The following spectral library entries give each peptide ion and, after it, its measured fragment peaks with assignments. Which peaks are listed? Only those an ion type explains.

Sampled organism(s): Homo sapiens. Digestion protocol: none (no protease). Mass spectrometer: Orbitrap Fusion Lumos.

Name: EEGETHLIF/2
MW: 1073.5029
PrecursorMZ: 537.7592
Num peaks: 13
102.055 124 a1
120.081 533 imm(F)
166.087 660 y1
231.098 231 a2
241.083 268 b2-18
259.093 117 b2
630.364 125 y5
665.255 508 b6-18
778.340 999 b7-18
796.350 258 b7
816.429 335 y7
891.423 404 b8-18
909.434 168 b8
Estimated probability: 0.99

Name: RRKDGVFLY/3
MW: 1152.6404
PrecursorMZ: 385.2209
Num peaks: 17
120.081 95 imm(F)
136.076 247 imm(Y)
182.082 265 y1
295.166 18 y2
421.245 16 b7-18(2+)
556.334 101 b4
585.359 16 a5
613.354 63 b5
684.428 225 a6
695.397 38 b6-17
712.424 152 b6
831.497 967 a7
842.466 81 b7-17
859.492 999 b7
944.581 612 a8
955.550 31 b8-17
972.576 418 b8
Estimated probability: 0.99

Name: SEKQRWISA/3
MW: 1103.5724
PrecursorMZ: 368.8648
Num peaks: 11
159.077 50 y2-18
159.092 159 imm(W)
177.088 219 y2
189.088 277 a2
217.083 112 b2
599.344 104 int KQRW
629.339 368 b5
787.424 676 a6
815.419 348 b6
900.508 999 a7
928.503 83 b7
Estimated probability: 0.95

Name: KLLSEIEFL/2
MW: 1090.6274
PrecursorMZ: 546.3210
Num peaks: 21
102.055 43 imm(E)
120.081 630 imm(F)
132.102 302 y1
243.135 32 int EI
279.171 380 y2
330.167 44 int LSE
355.272 58 b3
390.204 29 y3-18
443.251 54 int LLSE
459.210 43 int SEIE
553.336 31 b5-18
571.347 162 b5
656.436 50 a6
666.421 33 b6-18
684.431 269 b6
785.480 122 a7
795.464 68 b7-18
813.474 999 b7
932.547 85 a8
942.532 44 b8-18
960.542 373 b8
Estimated probability: 0.99

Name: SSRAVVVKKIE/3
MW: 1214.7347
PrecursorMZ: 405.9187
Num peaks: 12
102.055 159 imm(E)
148.061 138 y1
389.241 347 y3
402.211 241 b4
473.284 997 a5
501.280 918 b5
517.336 486 y4
572.353 144 a6
600.348 694 b6
616.405 365 y5
699.417 141 b7
1215.745 999 parent
Estimated probability: 0.99

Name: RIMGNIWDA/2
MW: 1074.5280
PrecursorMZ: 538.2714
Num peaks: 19
159.092 373 imm(W)
187.072 35 y2-18
205.083 172 y2
270.193 21 b2
300.172 17 int IW
302.115 123 int WD
391.163 43 y3
401.234 41 b3
415.199 21 int IWD
544.304 18 a5
572.299 380 b5
657.389 462 a6
668.358 26 b6-17
685.384 999 b6
843.468 179 a7
854.438 36 b7-17
871.463 463 b7
969.464 40 b8-17
986.490 120 b8
Estimated probability: 0.99